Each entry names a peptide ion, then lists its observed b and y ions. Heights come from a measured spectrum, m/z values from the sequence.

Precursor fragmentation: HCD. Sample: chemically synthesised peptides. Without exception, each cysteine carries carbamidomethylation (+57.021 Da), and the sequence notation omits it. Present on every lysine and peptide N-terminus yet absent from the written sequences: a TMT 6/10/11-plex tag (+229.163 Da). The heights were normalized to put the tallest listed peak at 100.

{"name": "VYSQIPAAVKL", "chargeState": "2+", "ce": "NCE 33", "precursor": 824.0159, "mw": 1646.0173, "MZ": [329.239, 489.360, 492.302, 579.334, 588.428, 659.465, 707.393, 758.469, 820.477, 827.555, 917.529, 940.639, 988.567, 1059.604, 1068.698, 1155.730, 1158.672, 1318.793], "i": [41, 21, 16, 11, 7, 7, 46, 28, 62, 100, 1, 11, 4, 5, 4, 8, 5, 12], "annotation": ["b1", "y2", "b2", "b3", "y3", "y4", "b4", "b10^2", "b5", "y6", "b6", "y7", "b7", "b8", "y8", "y9", "b9", "y10"]}

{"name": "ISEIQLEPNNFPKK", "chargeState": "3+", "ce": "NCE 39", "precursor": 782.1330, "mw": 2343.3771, "MZ": [343.254, 367.270, 376.276, 415.797, 430.286, 489.331, 546.352, 559.329, 603.374, 651.900, 672.413, 716.422, 733.534, 772.964, 800.472, 830.586, 836.993, 893.535, 913.556, 977.655, 985.062, 1001.572, 1042.598, 1091.698, 1205.741, 1253.694, 1302.793, 1367.737, 1431.836], "i": [43, 1, 39, 37, 22, 22, 12, 100, 5, 76, 60, 6, 8, 4, 86, 67, 2, 3, 31, 11, 1, 2, 41, 6, 4, 1, 19, 2, 2], "annotation": ["b1", "y2^2", "y1", "y3^2", "b2", "y4^2", "y5^2", "b3", "y6^2", "y7^2", "b4", "y8^2", "y2", "y9^2", "b5", "y3", "y10^2", "y11^2", "b6", "y4", "b13^2", "y13^2", "b7", "y5", "y6", "b9", "y7", "b10", "y8"]}

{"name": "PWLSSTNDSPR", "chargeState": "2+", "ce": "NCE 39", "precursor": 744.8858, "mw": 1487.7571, "MZ": [175.119, 272.172, 327.223, 359.204, 474.231, 513.302, 588.274, 626.386, 689.321, 713.418, 776.353, 800.450, 863.385, 901.498, 976.469, 1015.541, 1130.568, 1162.549, 1217.600], "i": [37, 25, 4, 100, 4, 33, 3, 22, 2, 16, 5, 7, 15, 3, 9, 3, 12, 5, 3], "annotation": ["y1", "y2", "b1", "y3", "y4", "b2", "y5", "b3", "y6", "b4", "y7", "b5", "y8", "b6", "y9", "b7", "b8", "y10", "b9"]}

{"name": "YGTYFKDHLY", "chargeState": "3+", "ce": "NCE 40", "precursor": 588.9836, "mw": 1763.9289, "MZ": [182.081, 295.165, 393.234, 432.224, 450.255, 551.303, 609.850, 658.348, 667.363, 714.366, 735.893, 861.434], "i": [5, 4, 8, 2, 8, 23, 20, 2, 100, 14, 4, 3], "annotation": ["y1", "y2", "b1", "y3", "b2", "b3", "b6^2", "y8^2", "b7^2", "b4", "b8^2", "b5"]}

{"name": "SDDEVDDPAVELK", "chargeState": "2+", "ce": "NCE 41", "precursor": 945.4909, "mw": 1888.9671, "MZ": [317.202, 376.276, 432.229, 489.360, 547.256, 618.402, 676.299, 717.471, 775.367, 788.508, 885.561, 890.394, 1000.588, 1005.421, 1102.474, 1115.615, 1173.511, 1214.683, 1272.579, 1343.726, 1514.706], "i": [13, 49, 37, 40, 79, 29, 49, 14, 14, 6, 68, 45, 9, 100, 5, 4, 14, 1, 4, 1, 1], "annotation": ["b1", "y1", "b2", "y2", "b3", "y3", "b4", "y4", "b5", "y5", "y6", "b6", "y7", "b7", "b8", "y8", "b9", "y9", "b10", "y10", "b12"]}

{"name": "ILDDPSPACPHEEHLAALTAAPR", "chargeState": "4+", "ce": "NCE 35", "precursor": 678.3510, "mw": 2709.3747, "MZ": [175.119, 272.172, 343.209, 343.254, 414.246, 456.338, 510.801, 515.294, 571.365, 609.956, 614.309, 628.378, 639.844, 671.330, 686.392, 699.415, 708.373, 716.858, 756.900, 770.452, 781.380, 783.445, 836.915, 845.901, 870.477, 872.433, 883.536, 914.430, 920.960, 964.476, 1020.595, 1038.567, 1149.637, 1198.598, 1278.680, 1415.739, 1512.792], "i": [4, 5, 5, 10, 9, 8, 1, 20, 21, 1, 2, 12, 1, 1, 100, 20, 10, 1, 17, 28, 2, 4, 6, 4, 21, 4, 13, 4, 12, 2, 11, 4, 10, 3, 9, 3, 6], "annotation": ["y1", "y2", "y3", "b1", "y4", "b2", "y10^2", "y5", "b3", "b14^3", "y17^3", "y6", "y12^2", "b16^3", "b4", "y7", "y13^2", "b11^2", "y14^2", "y8", "b12^2", "b5", "y15^2", "b13^2", "b6", "y16^2", "y9", "b14^2", "y17^2", "y18^2", "y10", "b8", "y11", "b9", "y12", "y13", "y14"]}

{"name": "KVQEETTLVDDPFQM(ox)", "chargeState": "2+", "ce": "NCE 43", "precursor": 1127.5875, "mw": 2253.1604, "MZ": [166.053, 294.112, 441.180, 538.233, 587.428, 637.871, 686.497, 694.414, 743.948, 801.461, 814.555, 858.975, 943.598, 1072.640, 1173.688, 1274.736, 1387.820], "i": [24, 21, 10, 18, 100, 73, 30, 19, 6, 7, 33, 7, 32, 34, 21, 16, 4], "annotation": ["y1", "y2", "y3", "y4", "b1", "b7^2", "b2", "b8^2", "b9^2", "b10^2", "b3", "b11^2", "b4", "b5", "b6", "b7", "b8"]}

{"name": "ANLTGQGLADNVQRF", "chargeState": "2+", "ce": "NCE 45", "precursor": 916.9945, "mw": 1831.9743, "MZ": [166.086, 301.207, 322.187, 415.250, 450.246, 528.334, 549.314, 629.382, 663.357, 686.403, 778.384, 814.462, 849.421, 871.484, 984.568, 1019.527, 1170.632, 1204.607, 1284.675, 1305.655], "i": [7, 73, 12, 100, 7, 36, 5, 20, 37, 13, 3, 12, 2, 24, 3, 2, 3, 2, 1, 1], "annotation": ["y1", "b1", "y2", "b2", "y3", "b3", "y4", "b4", "y5", "b5", "y6", "b6", "y7", "b7", "b8", "y9", "b10", "y11", "b11", "y12"]}